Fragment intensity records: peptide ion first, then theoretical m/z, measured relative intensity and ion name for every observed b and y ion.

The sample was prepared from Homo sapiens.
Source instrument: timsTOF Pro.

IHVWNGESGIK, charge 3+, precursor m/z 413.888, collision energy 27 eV
251.150 59 b2
317.218 49 y3
350.219 69 b3
404.250 63 y4
533.293 100 y5
536.298 59 b4
590.314 12 y6
650.341 25 b5
704.357 41 y7
707.362 38 b6

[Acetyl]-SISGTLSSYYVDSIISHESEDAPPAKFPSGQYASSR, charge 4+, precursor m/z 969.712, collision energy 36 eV
243.134 46 b2
330.166 48 b3
349.183 100 y3
387.187 68 b4
476.728 50 y9++
488.235 49 b5
550.262 45 y10++
583.283 24 y5
601.319 58 b6
649.828 69 y12++
688.351 34 b7
711.342 51 y6
746.881 77 y14++
768.363 62 y7
855.396 53 y8
926.952 59 b17++
952.448 82 y9
1099.517 27 y10
1181.059 21 y22++
1227.612 29 y11
1237.601 6 y23++
1281.117 26 y24++

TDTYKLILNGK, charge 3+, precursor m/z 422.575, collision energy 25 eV
318.177 34 y3
393.266 37 y7++
418.232 10 b7++
431.261 64 y4
474.797 60 y8++
525.321 47 y9++
544.345 43 y5
657.429 100 y6
722.372 37 b6
785.524 22 y7
948.588 14 y8

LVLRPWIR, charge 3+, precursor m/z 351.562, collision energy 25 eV
288.203 31 y2
364.222 39 y5++
420.764 49 y6++
470.298 29 y7++
474.282 23 y3
571.335 100 y4
765.477 19 b6

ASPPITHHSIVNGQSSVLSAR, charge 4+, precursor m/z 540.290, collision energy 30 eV
246.156 58 y2
333.188 49 y3
360.206 34 y7++
446.272 98 y4
545.341 100 y5
632.373 44 y6
659.360 6 y13++
719.405 47 y7
847.463 38 y8
1041.548 27 b10
1117.596 33 y11

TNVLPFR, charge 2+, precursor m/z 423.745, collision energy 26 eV
315.166 77 b3
322.187 51 y2
419.240 74 y3
532.324 44 y4
631.393 100 y5
745.436 41 y6

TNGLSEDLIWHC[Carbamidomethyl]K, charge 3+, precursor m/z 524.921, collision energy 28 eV
273.119 31 b3
307.143 50 y2
386.203 38 b4
444.202 28 y3
486.242 35 y7++
550.763 58 y8++
594.279 44 y9++
630.282 100 y4
650.821 42 y10++
679.332 30 y11++
717.305 24 b7
736.354 34 y12++
743.366 29 y5
830.389 38 b8
856.450 27 y6
971.477 47 y7
1187.551 34 y9

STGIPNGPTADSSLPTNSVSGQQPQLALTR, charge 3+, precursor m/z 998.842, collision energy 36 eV
246.108 65 b3
276.167 39 y2
359.193 44 b4
389.251 25 y3
399.745 60 y7++
456.245 31 b5
460.288 39 y4
463.775 43 y8++
527.804 64 y9++
556.315 62 y10++
570.288 53 b6
573.372 21 y5
599.831 81 y11++
627.310 25 b7
649.365 51 y12++
749.902 22 y14++
798.483 100 y7
848.952 40 y16++
896.447 29 b10
926.542 41 y8
1011.474 27 b11
1050.040 41 y20++
1054.600 47 y9
1098.506 7 b12
1111.622 23 y10
1185.538 27 b13
1198.654 26 y11
1298.622 53 b14
1318.667 35 y26++
1384.754 40 y13

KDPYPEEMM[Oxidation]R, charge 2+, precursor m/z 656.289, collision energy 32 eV
244.129 71 b2
453.195 29 y3
504.245 67 b4
601.298 100 b5
808.333 48 y6
971.396 65 y7
1068.449 67 y8
1137.459 50 b9
1183.476 37 y9